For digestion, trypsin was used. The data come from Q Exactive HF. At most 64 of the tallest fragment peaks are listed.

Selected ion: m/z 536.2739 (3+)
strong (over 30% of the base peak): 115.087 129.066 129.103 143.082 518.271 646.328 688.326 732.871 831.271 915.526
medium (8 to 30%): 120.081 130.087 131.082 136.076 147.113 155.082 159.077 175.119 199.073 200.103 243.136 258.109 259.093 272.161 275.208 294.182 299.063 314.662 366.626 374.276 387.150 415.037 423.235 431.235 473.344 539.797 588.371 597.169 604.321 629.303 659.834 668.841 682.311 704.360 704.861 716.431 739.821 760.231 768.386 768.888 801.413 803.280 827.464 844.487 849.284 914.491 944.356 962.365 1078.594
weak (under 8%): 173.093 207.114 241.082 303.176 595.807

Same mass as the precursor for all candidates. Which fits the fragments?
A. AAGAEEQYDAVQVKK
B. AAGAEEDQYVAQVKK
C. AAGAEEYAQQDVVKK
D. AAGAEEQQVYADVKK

C (AAGAEEYAQQDVVKK).

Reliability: near certain
Fragment annotation: a2 (115.087) | internal AG (129.066) | y1-H2O (129.103) | y1-NH3 (130.087) | imm. Y (136.076) | b2 (143.082) | y1 (147.113) | b3 (200.103) | internal EE-H2O (241.082) | internal GAE (258.109) | internal EE (259.093) | y2 (275.208) | y3 (374.276) | internal GAEE (387.150) | y4 (473.344) | y9^2 (539.797) | y5 (588.371) | y10-NH3^2 (595.807) | y10^2 (604.321) | y11-H2O^2 (659.834) | y11^2 (668.841) | y12^2 (704.360) | y12^2 M+1 (704.861) | y6 (716.431) | y13^2 (732.871) | y14^2 (768.386) | y14^2 M+1 (768.888) | y7-NH3 (827.464) | y7 (844.487) | y8 (915.526) | y9 (1078.594)
Probably mixed in: SALLSQNPDK (2+, m/z 536.79): b2 (159.077) | b3 (272.161) | y6 (688.326) | y7 (801.413) | y8 (914.491)